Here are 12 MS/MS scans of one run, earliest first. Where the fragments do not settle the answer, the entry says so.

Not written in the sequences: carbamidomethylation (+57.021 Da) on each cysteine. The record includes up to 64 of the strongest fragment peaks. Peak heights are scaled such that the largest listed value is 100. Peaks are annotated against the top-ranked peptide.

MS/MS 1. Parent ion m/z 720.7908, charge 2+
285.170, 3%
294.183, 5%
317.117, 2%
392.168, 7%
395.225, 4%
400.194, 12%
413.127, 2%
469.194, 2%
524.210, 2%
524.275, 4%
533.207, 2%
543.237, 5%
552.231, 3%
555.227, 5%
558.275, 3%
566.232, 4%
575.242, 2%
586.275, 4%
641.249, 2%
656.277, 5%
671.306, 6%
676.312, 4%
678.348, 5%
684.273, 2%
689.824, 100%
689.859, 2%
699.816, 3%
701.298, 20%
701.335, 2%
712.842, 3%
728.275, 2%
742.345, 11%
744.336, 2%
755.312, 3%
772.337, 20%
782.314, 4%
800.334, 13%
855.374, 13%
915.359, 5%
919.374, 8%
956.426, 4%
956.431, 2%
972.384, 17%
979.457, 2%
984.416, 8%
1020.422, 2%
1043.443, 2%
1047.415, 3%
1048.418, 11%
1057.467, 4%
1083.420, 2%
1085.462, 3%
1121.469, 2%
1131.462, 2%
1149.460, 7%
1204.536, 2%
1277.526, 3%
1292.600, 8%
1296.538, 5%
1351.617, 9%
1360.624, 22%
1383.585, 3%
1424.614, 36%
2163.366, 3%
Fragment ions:
y3: 392.17
b4: 469.19
y4: 555.23
b6: 641.25
y5: 656.28
b7: 728.28
y7-H2O: 782.31
y7: 800.33
y8: 915.36
y9: 972.38
y10-H2O: 1083.42
What it could be: {"(pyro)-QVEEGDSGTYGCR": "90%"}
Monoisotopic mass: 1439.5623 Da; Backbone bonds with an ion: 7 of 12

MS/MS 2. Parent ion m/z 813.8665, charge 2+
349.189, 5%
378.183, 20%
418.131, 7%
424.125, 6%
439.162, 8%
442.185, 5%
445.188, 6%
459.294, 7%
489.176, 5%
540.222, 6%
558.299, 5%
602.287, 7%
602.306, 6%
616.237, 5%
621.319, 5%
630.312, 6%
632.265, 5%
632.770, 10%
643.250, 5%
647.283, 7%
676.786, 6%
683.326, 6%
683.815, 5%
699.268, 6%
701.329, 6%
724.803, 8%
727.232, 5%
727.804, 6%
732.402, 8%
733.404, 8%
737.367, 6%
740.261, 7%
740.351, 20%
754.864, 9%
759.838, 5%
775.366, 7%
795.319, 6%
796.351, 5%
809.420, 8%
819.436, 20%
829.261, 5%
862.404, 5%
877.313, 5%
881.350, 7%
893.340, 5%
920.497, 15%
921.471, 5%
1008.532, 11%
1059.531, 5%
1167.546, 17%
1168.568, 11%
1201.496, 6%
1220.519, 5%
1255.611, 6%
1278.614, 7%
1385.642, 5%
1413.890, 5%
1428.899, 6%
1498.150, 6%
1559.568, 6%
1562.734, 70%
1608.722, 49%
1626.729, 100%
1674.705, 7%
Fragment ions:
y3: 378.18
y5-NH3: 602.31
b6-CH4SO: 643.25
y6: 732.40
y13++: 740.35
y7: 819.44
b8-H2O: 877.31
y8: 920.50
y10: 1167.55
precursor: 1626.73
What it could be: {"M(ox)PSQCSTSLQLCAK": "90%"}
Monoisotopic mass: 1625.7211 Da; Backbone bonds with an ion: 6 of 13

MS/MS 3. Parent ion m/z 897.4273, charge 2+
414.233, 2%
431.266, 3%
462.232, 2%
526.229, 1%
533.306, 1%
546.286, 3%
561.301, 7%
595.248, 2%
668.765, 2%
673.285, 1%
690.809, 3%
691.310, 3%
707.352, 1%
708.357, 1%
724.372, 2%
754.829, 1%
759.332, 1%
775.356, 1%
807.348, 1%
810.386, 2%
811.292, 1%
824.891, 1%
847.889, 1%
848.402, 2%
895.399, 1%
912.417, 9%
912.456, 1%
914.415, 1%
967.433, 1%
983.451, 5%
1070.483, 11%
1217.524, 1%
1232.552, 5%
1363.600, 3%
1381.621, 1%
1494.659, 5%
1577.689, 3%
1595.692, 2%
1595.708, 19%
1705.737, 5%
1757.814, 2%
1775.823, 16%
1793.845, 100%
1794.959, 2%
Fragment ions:
b4: 414.23
y4: 431.27
internal VTNF: 462.23
internal TNFY: 526.23
a5: 533.31
y5: 546.29
b5: 561.30
b12-H2O++: 673.29
y12++: 690.81
y12++ iso1: 691.31
b6: 724.37
y7: 775.36
y15++: 847.89
y8-NH3: 895.40
y8: 912.42
y9: 983.45
y10: 1070.48
b12: 1363.60
y13: 1494.66
y14-H2O: 1577.69
y14: 1595.71
precursor: 1793.85
What it could be: {"VVTNFYSAHDNDGNLK": "99%"}
Monoisotopic mass: 1792.8380 Da; Backbone bonds with an ion: 11 of 15

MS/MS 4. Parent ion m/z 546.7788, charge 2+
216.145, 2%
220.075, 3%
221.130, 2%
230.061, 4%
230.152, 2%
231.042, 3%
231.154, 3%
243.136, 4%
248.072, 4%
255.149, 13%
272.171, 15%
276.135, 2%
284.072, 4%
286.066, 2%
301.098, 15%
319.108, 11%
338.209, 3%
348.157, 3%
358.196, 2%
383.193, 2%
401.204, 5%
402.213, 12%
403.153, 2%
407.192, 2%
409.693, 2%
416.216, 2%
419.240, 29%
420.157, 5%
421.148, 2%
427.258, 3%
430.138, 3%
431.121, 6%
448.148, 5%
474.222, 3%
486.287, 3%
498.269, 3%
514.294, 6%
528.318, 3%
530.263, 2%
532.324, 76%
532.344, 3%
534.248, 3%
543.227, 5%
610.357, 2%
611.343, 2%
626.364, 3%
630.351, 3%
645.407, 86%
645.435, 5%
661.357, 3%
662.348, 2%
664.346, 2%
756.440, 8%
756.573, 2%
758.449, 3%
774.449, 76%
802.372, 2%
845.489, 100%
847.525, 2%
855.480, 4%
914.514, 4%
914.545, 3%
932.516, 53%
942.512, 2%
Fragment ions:
a2: 220.08
b2-H2O: 230.06
internal EI: 243.14
b2: 248.07
y2: 272.17
b3-H2O: 301.10
b3: 319.11
internal SAEI: 401.20
y3-NH3: 402.21
y3: 419.24
a4: 420.16
internal AEIL: 427.26
b4-H2O: 430.14
b4: 448.15
y4: 532.32
b5-H2O: 543.23
y5: 645.41
y6-H2O: 756.44
y6: 774.45
y7: 845.49
y8-H2O: 914.51
y8: 932.52
What it could be: {"CSAEILFPR": "99%"}
Monoisotopic mass: 1091.5434 Da; Backbone bonds with an ion: 7 of 8

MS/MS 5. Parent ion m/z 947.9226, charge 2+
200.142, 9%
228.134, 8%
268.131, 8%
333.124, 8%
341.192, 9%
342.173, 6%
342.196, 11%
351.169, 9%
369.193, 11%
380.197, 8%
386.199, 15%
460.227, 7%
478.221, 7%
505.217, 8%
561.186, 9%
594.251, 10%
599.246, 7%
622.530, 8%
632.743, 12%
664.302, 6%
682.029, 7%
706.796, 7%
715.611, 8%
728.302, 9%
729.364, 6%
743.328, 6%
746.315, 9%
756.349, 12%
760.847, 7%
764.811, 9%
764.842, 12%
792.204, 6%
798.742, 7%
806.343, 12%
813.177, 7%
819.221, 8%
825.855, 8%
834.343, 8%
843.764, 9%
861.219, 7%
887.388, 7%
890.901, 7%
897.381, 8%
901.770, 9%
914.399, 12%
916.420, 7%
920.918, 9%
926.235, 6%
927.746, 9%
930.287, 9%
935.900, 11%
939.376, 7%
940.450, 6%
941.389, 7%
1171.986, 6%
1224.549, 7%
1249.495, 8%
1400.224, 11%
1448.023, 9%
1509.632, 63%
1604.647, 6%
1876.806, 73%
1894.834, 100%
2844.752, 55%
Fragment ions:
a2: 200.14
b2: 228.13
b3-NH3: 268.13
b4: 386.20
y5-CH4SO: 664.30
y11++: 706.80
y5: 728.30
b7-H2O: 743.33
y12-H2O++: 746.32
y14-NH3++: 825.86
y14++: 834.34
y15++: 890.90
y7-NH3: 897.38
y7: 914.40
y10: 1249.50
y12: 1509.63
precursor: 1894.83
What it could be: {"NLGTPYDYGSVM(ox)QYDR": "90%"}
Monoisotopic mass: 1893.8203 Da; Backbone bonds with an ion: 7 of 15

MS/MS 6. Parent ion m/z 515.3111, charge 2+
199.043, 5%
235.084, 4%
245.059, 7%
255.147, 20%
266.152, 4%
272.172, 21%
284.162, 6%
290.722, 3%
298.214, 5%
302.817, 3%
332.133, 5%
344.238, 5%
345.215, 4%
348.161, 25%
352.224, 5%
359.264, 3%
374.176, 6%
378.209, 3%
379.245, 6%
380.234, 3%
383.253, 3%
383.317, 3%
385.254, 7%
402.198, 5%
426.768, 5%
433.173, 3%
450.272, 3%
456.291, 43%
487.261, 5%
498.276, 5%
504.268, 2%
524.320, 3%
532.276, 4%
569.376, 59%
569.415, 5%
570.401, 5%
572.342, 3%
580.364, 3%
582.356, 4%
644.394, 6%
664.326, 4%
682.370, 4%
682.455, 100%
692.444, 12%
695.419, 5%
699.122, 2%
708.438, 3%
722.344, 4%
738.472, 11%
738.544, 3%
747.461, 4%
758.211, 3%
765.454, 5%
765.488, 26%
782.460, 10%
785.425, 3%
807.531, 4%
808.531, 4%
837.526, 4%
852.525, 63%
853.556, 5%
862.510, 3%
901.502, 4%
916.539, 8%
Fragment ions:
y2-NH3: 255.15
y2: 272.17
b3-CH4SO: 284.16
internal LIA: 298.21
b3: 348.16
y3: 385.25
y4: 456.29
y5: 569.38
y6: 682.46
y8-CH4SO: 852.53
y8: 916.54
What it could be: {"ISM(ox)LIALPR": "99%"}
Monoisotopic mass: 1028.6052 Da; Backbone bonds with an ion: 6 of 8

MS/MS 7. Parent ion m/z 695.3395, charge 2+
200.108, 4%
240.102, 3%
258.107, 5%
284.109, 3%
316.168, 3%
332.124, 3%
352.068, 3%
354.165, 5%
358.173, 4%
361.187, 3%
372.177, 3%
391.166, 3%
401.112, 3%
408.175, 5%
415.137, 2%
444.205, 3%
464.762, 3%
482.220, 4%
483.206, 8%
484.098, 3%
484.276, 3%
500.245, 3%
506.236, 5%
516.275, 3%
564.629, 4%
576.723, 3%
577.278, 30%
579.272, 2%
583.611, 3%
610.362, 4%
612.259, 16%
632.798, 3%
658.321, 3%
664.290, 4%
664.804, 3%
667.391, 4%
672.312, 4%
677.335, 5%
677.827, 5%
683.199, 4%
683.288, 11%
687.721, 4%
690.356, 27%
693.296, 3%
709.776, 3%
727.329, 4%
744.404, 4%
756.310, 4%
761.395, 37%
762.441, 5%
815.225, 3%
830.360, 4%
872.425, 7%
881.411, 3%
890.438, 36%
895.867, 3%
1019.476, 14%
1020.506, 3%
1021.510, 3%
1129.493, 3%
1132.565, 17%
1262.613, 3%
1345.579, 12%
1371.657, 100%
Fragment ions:
b2-H2O: 240.10
b2: 258.11
internal LAM: 316.17
internal MAE: 332.12
b3-NH3: 354.17
y3-NH3: 358.17
internal ELE: 372.18
b4-H2O: 482.22
b4-NH3: 483.21
y4: 506.24
y5: 577.28
b5-NH3: 612.26
b6-NH3: 683.29
y6: 690.36
y7: 761.40
y8-H2O: 872.43
y8: 890.44
y9: 1019.48
y10: 1132.57
What it could be: {"QELEEALAMAER": "99%"}
Monoisotopic mass: 1388.6606 Da; Backbone bonds with an ion: 7 of 11

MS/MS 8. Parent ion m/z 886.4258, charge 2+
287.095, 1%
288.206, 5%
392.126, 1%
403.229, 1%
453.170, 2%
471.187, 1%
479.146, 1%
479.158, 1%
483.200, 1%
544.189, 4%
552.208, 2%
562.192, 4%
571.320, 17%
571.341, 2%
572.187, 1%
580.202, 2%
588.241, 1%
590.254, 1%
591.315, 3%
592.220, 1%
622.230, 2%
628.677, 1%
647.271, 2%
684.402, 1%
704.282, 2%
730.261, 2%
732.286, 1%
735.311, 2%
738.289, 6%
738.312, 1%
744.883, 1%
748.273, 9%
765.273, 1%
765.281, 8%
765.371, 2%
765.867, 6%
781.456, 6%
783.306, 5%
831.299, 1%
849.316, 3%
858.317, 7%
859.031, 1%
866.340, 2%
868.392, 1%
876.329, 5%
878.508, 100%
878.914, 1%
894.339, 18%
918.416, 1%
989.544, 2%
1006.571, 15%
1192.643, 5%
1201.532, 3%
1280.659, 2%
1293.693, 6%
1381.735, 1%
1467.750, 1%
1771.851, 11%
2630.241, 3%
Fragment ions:
y2: 288.21
b4: 392.13
y3: 403.23
b5: 479.16
a6: 552.21
b6-H2O: 562.19
y5: 571.32
b6: 580.20
internal PPLPAD: 591.32
y6: 684.40
b7-H2O: 748.27
y7: 781.46
a8: 866.34
b8-H2O: 876.33
y8: 878.51
b8: 894.34
y9-NH3: 989.54
y9: 1006.57
y10: 1192.64
b11: 1201.53
y11: 1293.69
y13: 1467.75
precursor: 1771.85
What it could be: {"CSGSSTWQPPLPADLR": "99%"}
Monoisotopic mass: 1770.8359 Da; Backbone bonds with an ion: 11 of 15

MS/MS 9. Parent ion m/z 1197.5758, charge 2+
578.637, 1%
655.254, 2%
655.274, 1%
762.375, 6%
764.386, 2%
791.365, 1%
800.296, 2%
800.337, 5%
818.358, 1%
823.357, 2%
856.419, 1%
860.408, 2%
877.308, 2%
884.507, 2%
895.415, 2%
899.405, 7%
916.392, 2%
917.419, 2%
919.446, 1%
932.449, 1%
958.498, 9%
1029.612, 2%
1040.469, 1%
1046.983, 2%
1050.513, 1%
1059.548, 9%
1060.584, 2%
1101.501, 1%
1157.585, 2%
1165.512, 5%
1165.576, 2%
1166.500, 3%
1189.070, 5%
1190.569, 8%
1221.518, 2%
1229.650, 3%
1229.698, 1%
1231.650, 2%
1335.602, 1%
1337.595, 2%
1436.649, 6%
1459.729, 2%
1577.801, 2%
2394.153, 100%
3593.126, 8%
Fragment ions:
y7: 762.38
b8-H2O: 800.34
b8: 818.36
b9-H2O: 899.41
b9: 917.42
y9: 958.50
y10: 1059.55
b11-CH4SO: 1101.50
b11: 1165.51
precursor-CH4SO++: 1165.58
precursor-NH3++: 1189.07
y12: 1229.65
b13: 1335.60
b14: 1436.65
y14-H2O: 1459.73
precursor: 2394.15
What it could be: {"VTDTADNTVTM(ox)GITPVADCIVGK": "90%"}
Monoisotopic mass: 2393.1454 Da; Backbone bonds with an ion: 6 of 22

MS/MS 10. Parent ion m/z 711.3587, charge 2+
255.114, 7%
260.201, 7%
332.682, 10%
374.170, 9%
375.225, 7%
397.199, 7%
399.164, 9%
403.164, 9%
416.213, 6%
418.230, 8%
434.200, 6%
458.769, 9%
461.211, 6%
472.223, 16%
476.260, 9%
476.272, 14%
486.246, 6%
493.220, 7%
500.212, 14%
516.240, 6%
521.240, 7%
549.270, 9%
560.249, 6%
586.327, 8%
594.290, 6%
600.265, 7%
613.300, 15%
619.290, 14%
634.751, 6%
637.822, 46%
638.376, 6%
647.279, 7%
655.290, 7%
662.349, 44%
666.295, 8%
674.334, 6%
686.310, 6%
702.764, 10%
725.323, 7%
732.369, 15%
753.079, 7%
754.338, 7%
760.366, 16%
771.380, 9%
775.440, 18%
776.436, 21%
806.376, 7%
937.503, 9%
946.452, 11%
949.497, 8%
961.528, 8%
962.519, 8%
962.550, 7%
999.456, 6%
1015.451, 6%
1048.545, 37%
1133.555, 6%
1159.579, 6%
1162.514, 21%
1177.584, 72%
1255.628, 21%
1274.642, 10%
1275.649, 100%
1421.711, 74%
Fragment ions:
y2: 260.20
b3: 374.17
y3: 375.23
internal ESW: 403.16
b4: 461.21
y4: 476.27
internal PESW: 500.21
internal PESWL: 613.30
a5: 619.29
y10++: 637.82
b5: 647.28
y5: 662.35
a6: 732.37
b6: 760.37
y6: 775.44
b7: 946.45
y7: 961.53
y8: 1048.55
y9-H2O: 1159.58
b9: 1162.51
y9: 1177.58
y10: 1274.64
precursor: 1421.71
What it could be: {"FPESWLWTDIK": "99%"}
Monoisotopic mass: 1420.7027 Da; Backbone bonds with an ion: 9 of 10

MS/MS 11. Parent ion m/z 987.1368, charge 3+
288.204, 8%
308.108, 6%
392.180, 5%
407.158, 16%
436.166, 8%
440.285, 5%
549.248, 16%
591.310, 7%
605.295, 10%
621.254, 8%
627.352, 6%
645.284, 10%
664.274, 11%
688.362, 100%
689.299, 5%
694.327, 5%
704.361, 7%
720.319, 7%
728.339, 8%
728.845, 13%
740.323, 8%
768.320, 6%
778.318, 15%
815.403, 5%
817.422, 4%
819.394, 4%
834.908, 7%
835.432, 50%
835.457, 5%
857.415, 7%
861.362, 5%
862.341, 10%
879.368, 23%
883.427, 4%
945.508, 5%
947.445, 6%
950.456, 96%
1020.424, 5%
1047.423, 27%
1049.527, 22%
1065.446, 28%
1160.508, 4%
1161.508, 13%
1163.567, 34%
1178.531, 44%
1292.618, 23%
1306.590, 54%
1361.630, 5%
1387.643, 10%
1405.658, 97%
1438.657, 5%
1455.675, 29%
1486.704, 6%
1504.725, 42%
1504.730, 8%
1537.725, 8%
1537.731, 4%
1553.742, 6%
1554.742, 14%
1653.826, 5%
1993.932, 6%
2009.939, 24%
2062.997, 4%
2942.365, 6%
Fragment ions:
y2: 288.20
b2: 308.11
internal VYE: 392.18
internal YEN: 407.16
b3: 436.17
internal LQVV: 440.29
b4: 549.25
y5: 591.31
b5: 664.27
y6: 688.36
y12++: 728.34
y12++ iso1: 728.85
b6: 778.32
y7-H2O: 817.42
y7: 835.43
b7-H2O: 861.36
b7-NH3: 862.34
b7: 879.37
y8: 950.46
y9: 1049.53
b8: 1065.45
b9-NH3: 1161.51
y10: 1163.57
b9: 1178.53
y11: 1292.62
b10: 1306.59
b11-H2O: 1387.64
b11: 1405.66
y12-NH3: 1438.66
y12: 1455.68
b12-H2O: 1486.70
b12: 1504.73
y13-NH3: 1537.73
y13: 1554.74
y14: 1653.83
b16: 2009.94
What it could be: {"FCQLDNTWLQVVYENVDFPTSDIR": "99%"}
Monoisotopic mass: 2958.3858 Da; Backbone bonds with an ion: 19 of 23

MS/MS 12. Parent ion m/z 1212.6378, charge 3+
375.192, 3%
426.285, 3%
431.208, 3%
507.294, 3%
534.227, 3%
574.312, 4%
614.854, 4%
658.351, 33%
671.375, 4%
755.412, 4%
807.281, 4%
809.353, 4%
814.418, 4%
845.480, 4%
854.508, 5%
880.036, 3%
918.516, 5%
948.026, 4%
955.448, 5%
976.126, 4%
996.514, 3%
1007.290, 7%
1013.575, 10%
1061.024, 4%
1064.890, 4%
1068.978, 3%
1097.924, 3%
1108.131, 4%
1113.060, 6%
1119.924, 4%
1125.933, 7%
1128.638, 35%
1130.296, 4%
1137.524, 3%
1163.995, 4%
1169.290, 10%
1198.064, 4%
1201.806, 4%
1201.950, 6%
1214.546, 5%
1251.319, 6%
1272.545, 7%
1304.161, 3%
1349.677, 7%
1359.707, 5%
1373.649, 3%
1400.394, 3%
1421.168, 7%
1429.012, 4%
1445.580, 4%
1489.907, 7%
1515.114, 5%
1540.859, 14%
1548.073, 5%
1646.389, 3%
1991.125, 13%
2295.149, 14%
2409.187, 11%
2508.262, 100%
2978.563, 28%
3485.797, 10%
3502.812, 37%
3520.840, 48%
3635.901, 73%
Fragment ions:
internal IGRV: 426.29
y9-H2O++: 507.29
y6: 658.35
y12++: 671.38
y8: 918.52
y9-H2O: 1013.58
y10: 1128.64
b24++: 1359.71
y14: 1540.86
b20: 2295.15
b21: 2409.19
b22: 2508.26
b26: 2978.56
b31-H2O: 3502.81
b31: 3520.84
precursor: 3635.90
What it could be: {"SFPSFSALRPFIMLLWSDQANVPLFIGRVTEP": "60%"}

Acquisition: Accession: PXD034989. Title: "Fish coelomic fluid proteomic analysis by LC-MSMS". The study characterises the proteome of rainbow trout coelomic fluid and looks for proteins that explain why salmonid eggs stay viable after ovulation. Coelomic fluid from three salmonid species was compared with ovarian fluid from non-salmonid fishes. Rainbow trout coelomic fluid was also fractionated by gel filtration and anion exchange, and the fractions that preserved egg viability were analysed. Proteins were cut into peptides with trypsin. The peptides were measured on timsTOF Pro.